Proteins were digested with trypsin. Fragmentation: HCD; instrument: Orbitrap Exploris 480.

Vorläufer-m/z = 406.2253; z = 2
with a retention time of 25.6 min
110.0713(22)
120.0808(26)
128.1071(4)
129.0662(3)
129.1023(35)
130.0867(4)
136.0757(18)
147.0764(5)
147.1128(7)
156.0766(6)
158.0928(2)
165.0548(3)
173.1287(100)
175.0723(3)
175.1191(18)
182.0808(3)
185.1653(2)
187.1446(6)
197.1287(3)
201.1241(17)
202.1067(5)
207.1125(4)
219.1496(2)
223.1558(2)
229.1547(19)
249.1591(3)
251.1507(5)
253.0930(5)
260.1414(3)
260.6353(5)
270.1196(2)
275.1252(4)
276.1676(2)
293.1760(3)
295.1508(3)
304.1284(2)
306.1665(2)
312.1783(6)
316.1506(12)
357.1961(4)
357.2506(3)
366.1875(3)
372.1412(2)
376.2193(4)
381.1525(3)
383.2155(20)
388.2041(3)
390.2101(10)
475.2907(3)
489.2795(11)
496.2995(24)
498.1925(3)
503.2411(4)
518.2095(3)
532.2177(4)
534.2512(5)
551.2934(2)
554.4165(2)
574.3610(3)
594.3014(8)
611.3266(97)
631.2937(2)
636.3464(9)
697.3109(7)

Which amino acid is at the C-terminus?
Arginine, written R.

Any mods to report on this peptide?
None to report.

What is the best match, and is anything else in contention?
1. SIDIAHR (prob. 95%)

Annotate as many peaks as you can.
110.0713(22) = H immonium
120.0808(26) = none
128.1071(4) = none
129.0662(3) = none
129.1023(35) = none
130.0867(4) = none
136.0757(18) = none
147.0764(5) = none
147.1128(7) = none
156.0766(6) = none
158.0928(2) = y1-NH3+
165.0548(3) = none
173.1287(100) = a2+
175.0723(3) = none
175.1191(18) = y1+
182.0808(3) = none
185.1653(2) = none
187.1446(6) = none
197.1287(3) = none
201.1241(17) = b2+
202.1067(5) = none
207.1125(4) = none
219.1496(2) = none
223.1558(2) = none
229.1547(19) = none
249.1591(3) = none
251.1507(5) = none
253.0930(5) = none
260.1414(3) = none
260.6353(5) = none
270.1196(2) = none
275.1252(4) = none
276.1676(2) = none
293.1760(3) = none
295.1508(3) = y2-NH3+
304.1284(2) = none
306.1665(2) = y5++
312.1783(6) = y2+
316.1506(12) = b3+
357.1961(4) = none
357.2506(3) = none
366.1875(3) = y3-NH3+
372.1412(2) = none
376.2193(4) = none
381.1525(3) = none
383.2155(20) = y3+
388.2041(3) = none
390.2101(10) = none
475.2907(3) = none
489.2795(11) = none
496.2995(24) = y4+
498.1925(3) = none
503.2411(4) = none
518.2095(3) = none
532.2177(4) = none
534.2512(5) = none
551.2934(2) = none
554.4165(2) = none
574.3610(3) = none
594.3014(8) = y5-NH3+
611.3266(97) = y5+
631.2937(2) = none
636.3464(9) = none
697.3109(7) = none

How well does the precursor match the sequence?
The theoretical value, m/z 406.2247, yields a relative error of +1.5 ppm.

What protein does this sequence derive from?
Neutral ceramidase (asah2, Q5W7F1), residues 187 to 193.